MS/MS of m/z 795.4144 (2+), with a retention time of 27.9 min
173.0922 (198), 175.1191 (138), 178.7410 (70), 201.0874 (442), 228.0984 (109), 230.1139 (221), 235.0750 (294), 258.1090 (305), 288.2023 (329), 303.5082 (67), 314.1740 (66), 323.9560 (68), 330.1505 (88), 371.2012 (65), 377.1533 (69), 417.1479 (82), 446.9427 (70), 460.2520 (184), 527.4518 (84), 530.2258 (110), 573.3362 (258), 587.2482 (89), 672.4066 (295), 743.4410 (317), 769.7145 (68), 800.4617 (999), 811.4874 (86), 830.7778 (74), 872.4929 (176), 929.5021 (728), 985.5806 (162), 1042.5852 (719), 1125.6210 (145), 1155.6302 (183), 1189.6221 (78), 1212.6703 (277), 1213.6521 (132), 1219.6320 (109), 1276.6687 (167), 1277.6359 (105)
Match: AEISM(+15.99)LEGAVLD(+57.02)IR
Match probability: 90%
Chemical formula: C67H116N18O24S; Calculated mass: 1588.8131 Da; Error: +0.7 ppm; Bonds covered: 12 of 13; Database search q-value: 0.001; Protein match: Glutathione S-transferase class-mu 26 kDa isozyme (P08515); Protein positions: 90-103; Organism: Schistosoma japonicum; Neutral mass: 1588.814 Da
What each peak is:
ion	m/z
y1	175.12
y2	288.20
y3	460.25
y4	573.34
y5	672.41
y6	743.44
y7	800.46
y8	929.50
y9	1042.59
y10	1189.62
y11	1276.67
b2	201.09
b3	314.17
y10-CH4SO	1125.62
b5-H2O	530.23
a2	173.09
internal-SM(+15.99)	235.08
internal-EGA	258.11

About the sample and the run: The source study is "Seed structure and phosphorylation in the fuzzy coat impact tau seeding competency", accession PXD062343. organism=Homo sapiens. In vitro kinase reaction (2.5 h, 30 °C); SDS-PAGE band excised, reduced, alkylated, in-gel trypsin digest; nano C18 LC (30 min gradient) on Orbitrap Exploris 480, DDA with HCD; phosphosite search with Proteome Discoverer. Sample details: treatment: GSK3 beta kinase. Digested with trypsin. Setup: Orbitrap Exploris 480, HCD.